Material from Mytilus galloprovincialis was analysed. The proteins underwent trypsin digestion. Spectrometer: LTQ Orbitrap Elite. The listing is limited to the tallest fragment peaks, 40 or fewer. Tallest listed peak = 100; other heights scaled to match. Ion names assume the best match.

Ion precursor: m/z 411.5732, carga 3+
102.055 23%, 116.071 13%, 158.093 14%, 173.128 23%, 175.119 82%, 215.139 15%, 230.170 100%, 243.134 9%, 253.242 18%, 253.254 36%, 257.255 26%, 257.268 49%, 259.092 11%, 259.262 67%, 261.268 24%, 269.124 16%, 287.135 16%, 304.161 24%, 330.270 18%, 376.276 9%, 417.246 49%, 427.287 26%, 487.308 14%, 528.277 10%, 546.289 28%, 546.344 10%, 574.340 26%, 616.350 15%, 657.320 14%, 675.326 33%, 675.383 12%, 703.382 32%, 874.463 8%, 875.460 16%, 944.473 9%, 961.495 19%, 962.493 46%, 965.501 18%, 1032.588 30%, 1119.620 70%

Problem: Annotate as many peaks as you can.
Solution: 175.119 (y1 +R); 304.161 (y2 +E); 417.246 (y3 +I); 546.289 (y4 +E); 675.326 (y5 +E); 1032.588 (y6 +K(+229.16)); 1119.620 (y7 +S); 158.093 (y1-NH3); 287.135 (y2-NH3); 528.277 (y4-H2O); 657.320 (y5-H2O); 173.128 (a2); 574.340 (int SK(+229.16)E); 616.350 (int K(+229.16)EE); 703.382 (int SK(+229.16)EE); 102.055 (immonium E); 230.170 (tag ion)

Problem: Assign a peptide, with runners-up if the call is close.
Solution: LSK(+229.16)EEIER 0.99

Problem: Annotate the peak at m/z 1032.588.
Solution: The peak at m/z 1032.588 is assigned to y6, which represents the last 6 residues (KEEIER), charge 1+.

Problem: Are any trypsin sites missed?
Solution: Missed cleavages: 1; C-terminal to K3.

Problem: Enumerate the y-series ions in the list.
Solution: y1, y2, y3, y4, y5, y6 and y7.